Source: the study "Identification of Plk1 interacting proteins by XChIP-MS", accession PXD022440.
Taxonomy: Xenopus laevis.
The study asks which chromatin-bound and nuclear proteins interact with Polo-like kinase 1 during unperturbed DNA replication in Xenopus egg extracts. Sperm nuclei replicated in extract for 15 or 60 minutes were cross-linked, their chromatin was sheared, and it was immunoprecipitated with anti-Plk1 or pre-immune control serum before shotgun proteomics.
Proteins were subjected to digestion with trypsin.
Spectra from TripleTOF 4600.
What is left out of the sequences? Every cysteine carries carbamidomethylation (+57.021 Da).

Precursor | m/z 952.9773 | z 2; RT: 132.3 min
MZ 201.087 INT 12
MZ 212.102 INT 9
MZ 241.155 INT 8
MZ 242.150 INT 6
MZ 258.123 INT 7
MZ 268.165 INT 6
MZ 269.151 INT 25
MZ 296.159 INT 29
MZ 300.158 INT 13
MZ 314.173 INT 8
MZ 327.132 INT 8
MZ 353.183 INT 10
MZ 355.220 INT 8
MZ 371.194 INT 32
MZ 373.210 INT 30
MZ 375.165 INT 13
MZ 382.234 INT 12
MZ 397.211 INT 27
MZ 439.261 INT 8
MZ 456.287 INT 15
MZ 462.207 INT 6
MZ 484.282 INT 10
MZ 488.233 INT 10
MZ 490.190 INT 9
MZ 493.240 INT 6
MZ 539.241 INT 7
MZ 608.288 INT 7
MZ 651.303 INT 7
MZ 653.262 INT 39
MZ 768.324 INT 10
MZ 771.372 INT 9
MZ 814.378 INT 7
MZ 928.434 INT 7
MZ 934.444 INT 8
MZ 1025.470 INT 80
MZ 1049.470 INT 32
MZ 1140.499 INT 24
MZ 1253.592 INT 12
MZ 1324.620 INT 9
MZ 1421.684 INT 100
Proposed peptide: EALGLPAIDPNYYDPEK
Estimated confidence: high
Elemental formula: C87H129N19O29
Precursor error: +10.3 ppm
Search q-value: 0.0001
Protein's organism: Xenopus laevis
Observed mass: 1903.940 Da
Order not fixed by the main ion series: E1-A2, P10-N11, P15-K17
Explained peaks:
y12	1421.68
y8	1025.47
internal PNYYD	653.26
b4	371.19
y3	373.21
b3-H2O	296.16
internal PAID	397.21
y9	1140.50
a5	456.29
internal AID	300.16
b2	201.09
y10	1253.59
b5	484.28
y4	488.23
b4-H2O	353.18
y11	1324.62
internal DPN	327.13
b3	314.17
y5	651.30
y6	814.38